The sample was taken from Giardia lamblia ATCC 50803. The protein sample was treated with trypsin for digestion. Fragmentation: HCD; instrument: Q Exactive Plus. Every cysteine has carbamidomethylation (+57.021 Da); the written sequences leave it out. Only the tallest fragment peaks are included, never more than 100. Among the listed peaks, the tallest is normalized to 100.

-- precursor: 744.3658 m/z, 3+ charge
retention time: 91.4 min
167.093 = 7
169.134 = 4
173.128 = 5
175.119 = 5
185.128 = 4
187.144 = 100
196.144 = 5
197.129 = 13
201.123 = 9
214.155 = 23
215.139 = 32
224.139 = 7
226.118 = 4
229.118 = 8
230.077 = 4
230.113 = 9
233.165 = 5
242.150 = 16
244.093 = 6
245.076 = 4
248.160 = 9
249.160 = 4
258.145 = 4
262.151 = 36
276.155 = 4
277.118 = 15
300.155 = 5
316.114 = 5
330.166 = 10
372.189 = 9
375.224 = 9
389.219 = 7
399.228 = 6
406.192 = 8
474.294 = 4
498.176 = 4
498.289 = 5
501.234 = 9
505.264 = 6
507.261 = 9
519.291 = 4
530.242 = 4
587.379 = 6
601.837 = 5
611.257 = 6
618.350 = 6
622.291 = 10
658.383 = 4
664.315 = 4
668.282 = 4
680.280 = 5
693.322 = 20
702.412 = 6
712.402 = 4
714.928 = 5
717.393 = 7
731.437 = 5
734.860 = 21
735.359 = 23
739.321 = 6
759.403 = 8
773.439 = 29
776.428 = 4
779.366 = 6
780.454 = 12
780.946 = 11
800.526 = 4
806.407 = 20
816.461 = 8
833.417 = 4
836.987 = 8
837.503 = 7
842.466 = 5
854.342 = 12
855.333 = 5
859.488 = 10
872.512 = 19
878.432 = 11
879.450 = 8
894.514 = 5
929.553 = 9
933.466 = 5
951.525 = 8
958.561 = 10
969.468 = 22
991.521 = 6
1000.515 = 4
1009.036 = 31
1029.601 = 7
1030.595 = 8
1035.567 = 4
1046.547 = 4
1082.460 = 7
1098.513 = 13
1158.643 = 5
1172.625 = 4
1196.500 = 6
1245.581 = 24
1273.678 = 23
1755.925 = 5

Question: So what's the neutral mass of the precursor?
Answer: 2230.076 Da = 3 × (m/z − 1.00728).

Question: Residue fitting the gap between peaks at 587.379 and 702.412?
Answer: The distance between the peaks is 115.033, which fits the residue mass of aspartate (D), 115.027.

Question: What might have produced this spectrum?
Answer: ACHELGADLDNYVADIVVEK
Probability: 0.90

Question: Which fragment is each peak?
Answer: [(276.155, "y2"), (375.224, "y3"), (474.294, "y4"), (587.379, "y5"), (702.412, "y6"), (773.439, "y7"), (872.512, "y8"), (1035.567, "y9"), (1000.515, "y18²⁺"), (498.176, "b4"), (611.257, "b5"), (668.282, "b6"), (739.321, "b7"), (854.342, "b8"), (1082.460, "b10"), (1196.500, "b11"), (680.280, "b12²⁺"), (258.145, "y2-H2O"), (969.468, "b18-H2O²⁺")]